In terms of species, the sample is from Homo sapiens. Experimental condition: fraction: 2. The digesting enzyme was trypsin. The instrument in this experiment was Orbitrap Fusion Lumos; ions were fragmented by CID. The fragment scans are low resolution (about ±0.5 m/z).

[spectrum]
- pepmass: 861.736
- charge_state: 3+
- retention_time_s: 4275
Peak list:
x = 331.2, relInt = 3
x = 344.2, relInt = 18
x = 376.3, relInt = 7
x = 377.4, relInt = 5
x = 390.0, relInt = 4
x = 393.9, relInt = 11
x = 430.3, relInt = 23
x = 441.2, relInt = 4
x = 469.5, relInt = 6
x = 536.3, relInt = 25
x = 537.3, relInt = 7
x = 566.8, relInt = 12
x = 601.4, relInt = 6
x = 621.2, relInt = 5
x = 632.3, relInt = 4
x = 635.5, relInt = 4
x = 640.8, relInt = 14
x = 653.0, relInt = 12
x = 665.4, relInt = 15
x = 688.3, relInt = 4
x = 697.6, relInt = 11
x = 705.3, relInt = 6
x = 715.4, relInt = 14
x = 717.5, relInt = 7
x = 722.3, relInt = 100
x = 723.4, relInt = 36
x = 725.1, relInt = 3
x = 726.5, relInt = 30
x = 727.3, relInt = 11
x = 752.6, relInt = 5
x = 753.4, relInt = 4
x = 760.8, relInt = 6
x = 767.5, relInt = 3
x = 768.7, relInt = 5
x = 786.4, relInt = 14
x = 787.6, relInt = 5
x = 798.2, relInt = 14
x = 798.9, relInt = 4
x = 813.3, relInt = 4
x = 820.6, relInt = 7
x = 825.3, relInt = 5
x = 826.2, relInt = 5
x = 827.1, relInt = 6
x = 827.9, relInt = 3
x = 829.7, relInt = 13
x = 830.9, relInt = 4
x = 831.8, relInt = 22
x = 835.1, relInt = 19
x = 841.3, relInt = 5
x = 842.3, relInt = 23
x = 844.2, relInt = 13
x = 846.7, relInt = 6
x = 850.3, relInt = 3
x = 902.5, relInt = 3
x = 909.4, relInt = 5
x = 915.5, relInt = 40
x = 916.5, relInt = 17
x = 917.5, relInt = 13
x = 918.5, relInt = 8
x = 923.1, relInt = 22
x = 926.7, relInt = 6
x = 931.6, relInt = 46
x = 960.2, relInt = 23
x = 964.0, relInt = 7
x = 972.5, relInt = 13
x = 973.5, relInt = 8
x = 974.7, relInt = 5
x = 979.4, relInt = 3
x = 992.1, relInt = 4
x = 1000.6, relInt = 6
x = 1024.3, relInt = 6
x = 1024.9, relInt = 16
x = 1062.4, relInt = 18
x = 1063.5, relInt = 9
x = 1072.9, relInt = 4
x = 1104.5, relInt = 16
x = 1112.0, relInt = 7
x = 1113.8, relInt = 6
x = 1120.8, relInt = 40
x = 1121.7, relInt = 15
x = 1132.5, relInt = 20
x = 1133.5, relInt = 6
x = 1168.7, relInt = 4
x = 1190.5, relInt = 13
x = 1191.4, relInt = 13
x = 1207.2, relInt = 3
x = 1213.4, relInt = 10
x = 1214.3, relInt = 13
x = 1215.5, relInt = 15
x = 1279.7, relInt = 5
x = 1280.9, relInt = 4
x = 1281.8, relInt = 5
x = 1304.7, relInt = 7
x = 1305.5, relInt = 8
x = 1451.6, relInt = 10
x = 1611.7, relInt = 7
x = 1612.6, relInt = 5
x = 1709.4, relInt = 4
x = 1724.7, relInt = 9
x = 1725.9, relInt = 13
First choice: [+229.1629]-NPC[+57.0215]NAEFQNFC[+57.0215]IHGEC[+57.0215]K[+229.1629] (almost certain)
Chemical formula: C104[13C]8H169N29[15N]2O33S3 | Theoretical neutral mass: 2582.1870 Da | Share of listed intensity explained: 63% | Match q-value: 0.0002 | From protein: Amphiregulin (AREG, P15514) | Position in protein: 144-160 | Taxon: Homo sapiens | Order taken from the database: none
Assigned peaks: [(344.2, "b1"), (376.3, "y1"), (393.9, "b5(2+)"), (430.3, "y5(2+)"), (441.2, "b2"), (536.3, "y2"), (537.3, "y2+i"), (566.8, "y7(2+)"), (601.4, "b3"), (640.8, "y8(2+)"), (653.0, "b9(2+)"), (665.4, "y3"), (688.3, "y9-18(2+)"), (697.6, "y9(2+)"), (705.3, "y4-17"), (715.4, "b4"), (722.3, "y4"), (723.4, "y4+i"), (726.5, "b10(2+)"), (786.4, "b5"), (787.6, "b5+i"), (835.1, "y11(2+)"), (915.5, "b6"), (916.5, "b6+i"), (931.6, "b13(2+)"), (960.2, "b14(2+)"), (972.5, "y6"), (973.5, "y6+i"), (992.1, "y14(2+)"), (1024.9, "b15(2+)"), (1062.4, "b7"), (1063.5, "b7+i"), (1104.5, "b16(2+)"), (1120.8, "y16(2+)"), (1132.5, "y7"), (1133.5, "y7+i"), (1190.5, "b8"), (1279.7, "y8"), (1304.7, "b9"), (1451.6, "b10"), (1611.7, "b11"), (1612.6, "b11+i"), (1724.7, "b12")]